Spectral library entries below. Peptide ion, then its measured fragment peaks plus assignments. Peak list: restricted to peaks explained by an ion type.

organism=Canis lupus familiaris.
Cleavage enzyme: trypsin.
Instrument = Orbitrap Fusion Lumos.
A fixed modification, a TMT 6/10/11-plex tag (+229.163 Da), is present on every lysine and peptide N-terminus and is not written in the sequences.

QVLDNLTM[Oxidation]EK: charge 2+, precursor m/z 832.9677
230.170 930 whole tag,
330.234 324 a1,
343.161 34 int LDN,
358.229 999 b1,
376.276 464 y1,
429.302 179 a2,
457.298 656 b2,
487.308 41 y2-H2O,
505.319 225 y2,
542.387 48 a3,
570.382 289 b3,
588.356 358 y3-CH4SO,
652.354 51 y3,
668.383 37 b4-NH3,
685.408 889 b4,
689.404 362 y4-CH4SO,
753.402 54 y4,
782.424 32 b5-NH3,
799.451 511 b5,
884.542 116 a6,
912.535 291 b6,
916.530 426 y6-CH4SO,
980.529 69 y6,
985.587 63 a7,
995.573 62 b7-H2O,
1013.582 172 b7,
1031.557 306 y7-CH4SO,
1096.622 69 b8-CH4SO,
1144.641 294 y8-CH4SO,
1208.641 62 y8,
1225.668 117 b9-CH4SO,
1243.704 267 y9-CH4SO
Estimated probability: 0.99